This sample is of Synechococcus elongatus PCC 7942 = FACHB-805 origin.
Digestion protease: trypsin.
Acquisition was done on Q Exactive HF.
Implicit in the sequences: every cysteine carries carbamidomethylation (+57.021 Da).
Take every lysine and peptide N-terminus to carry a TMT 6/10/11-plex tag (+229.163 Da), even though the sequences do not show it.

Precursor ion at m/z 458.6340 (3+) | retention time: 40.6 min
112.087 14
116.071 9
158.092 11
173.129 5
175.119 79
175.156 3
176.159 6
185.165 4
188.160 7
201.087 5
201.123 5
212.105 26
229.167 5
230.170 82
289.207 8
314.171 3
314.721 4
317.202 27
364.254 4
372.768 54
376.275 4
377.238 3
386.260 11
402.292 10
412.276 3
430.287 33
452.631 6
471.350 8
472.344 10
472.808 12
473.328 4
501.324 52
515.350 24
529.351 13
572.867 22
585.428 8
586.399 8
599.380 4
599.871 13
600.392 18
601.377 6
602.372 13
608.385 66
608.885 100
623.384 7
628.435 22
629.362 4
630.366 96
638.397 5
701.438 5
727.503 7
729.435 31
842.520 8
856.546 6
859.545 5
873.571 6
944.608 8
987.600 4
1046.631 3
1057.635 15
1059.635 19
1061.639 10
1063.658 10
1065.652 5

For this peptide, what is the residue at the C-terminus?
Arginine, R.

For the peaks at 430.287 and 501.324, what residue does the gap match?
The match is alanine (A): gap 71.037, residue mass 71.037.

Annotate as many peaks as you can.
175.119 = y1 | 372.768 = y4++ | 873.571 = y5 | 944.608 = y6 | 472.808 = y6++ | 529.351 = y7++ | 317.202 = b1 | 430.287 = b2 | 501.324 = b3 | 630.366 = b4 | 729.435 = b5 | 842.520 = b6 | 600.392 = b7++ | 158.092 = y1-NH3 | 515.350 = y2-NH3 | 628.435 = y3-NH3 | 314.721 = y3-NH3++ | 727.503 = y4-NH3 | 364.254 = y4-NH3++ | 856.546 = y5-NH3 | 412.276 = b2-H2O | 289.207 = a1 | 402.292 = a2 | 473.328 = a3 | 602.372 = a4 | 701.438 = a5 | 452.631 = precursor-H2O+++ | 201.087 = AE internal | 314.171 = IAE internal | 471.350 = LK internal | 112.087 = immonium R-NH3 | 230.170 = tag ion

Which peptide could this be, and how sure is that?
SIAEVLKR
Posterior probability: 99%
Could also be: none in contention